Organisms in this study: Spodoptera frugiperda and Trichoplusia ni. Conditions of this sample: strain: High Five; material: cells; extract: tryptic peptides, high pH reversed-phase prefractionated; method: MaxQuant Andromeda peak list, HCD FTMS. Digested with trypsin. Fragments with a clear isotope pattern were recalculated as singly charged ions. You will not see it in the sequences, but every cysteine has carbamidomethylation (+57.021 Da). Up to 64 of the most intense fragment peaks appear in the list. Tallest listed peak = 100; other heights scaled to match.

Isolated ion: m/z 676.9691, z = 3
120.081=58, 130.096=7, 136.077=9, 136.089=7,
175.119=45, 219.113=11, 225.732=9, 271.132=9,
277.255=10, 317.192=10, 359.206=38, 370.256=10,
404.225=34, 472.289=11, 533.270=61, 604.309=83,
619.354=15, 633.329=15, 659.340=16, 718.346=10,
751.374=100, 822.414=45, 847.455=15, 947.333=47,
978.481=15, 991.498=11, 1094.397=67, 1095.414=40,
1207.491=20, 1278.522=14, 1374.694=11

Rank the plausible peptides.
1. DEESGHYEFLAFAESAAR (99%)

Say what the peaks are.
175.119 y1 | 317.192 y3 | 404.225 y4 | 533.270 y5 | 604.309 y6 | 751.374 y7 | 822.414 y8 | 1374.694 y12 | 947.333 b8 | 1094.397 b9 | 1207.491 b10 | 1278.522 b11 | 219.113 int AF | 120.081 imm F | 136.077 imm Y

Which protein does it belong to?
E3 ubiquitin-protein ligase (LOC113500132, A0A7E5W7Z3, Trichoplusia ni), residues 964 to 981.